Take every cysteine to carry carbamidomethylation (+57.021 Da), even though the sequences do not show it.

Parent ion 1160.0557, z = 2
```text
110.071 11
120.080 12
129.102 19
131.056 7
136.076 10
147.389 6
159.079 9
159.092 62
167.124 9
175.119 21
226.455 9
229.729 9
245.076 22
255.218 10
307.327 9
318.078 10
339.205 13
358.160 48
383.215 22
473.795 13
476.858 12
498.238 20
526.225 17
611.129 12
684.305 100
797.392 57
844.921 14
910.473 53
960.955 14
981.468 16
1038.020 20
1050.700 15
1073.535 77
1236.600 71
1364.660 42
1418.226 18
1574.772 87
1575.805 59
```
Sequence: EDLWSNPLQYYLLGEDAHR (prob. 99%)
PTMs: none
Precursor mass error: +0.0 ppm
Share of listed intensity explained: 67%
Source protein: Testis-specific Y-encoded-like protein 6 (TSPYL6, Q8N831)
Residues: 371-389
Organism: Homo sapiens
Measured neutral mass: 2318.097 Da
Stretches of unproven order: E1-D2, W4-S5, N6-L8, G14-E15, A17-H18
Interpreted peaks: H immonium 110.071 | Y immonium 136.076 | W immonium 159.092 | y1+ 175.119 | b2+ 245.076 | int. PLQ 339.205 | b3+ 358.160 | y3+ 383.215 | y4+ 498.238 | b4-H2O+ 526.225 | y6+ 684.305 | y7+ 797.392 | y14++ 844.921 | y8+ 910.473 | y16++ 981.468 | y17++ 1038.020 | y9+ 1073.535 | y10+ 1236.600 | y11+ 1364.660

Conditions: The analysed material came from Homo sapiens. Proteins were cut into peptides with trypsin. Fragmentation was done with HCD.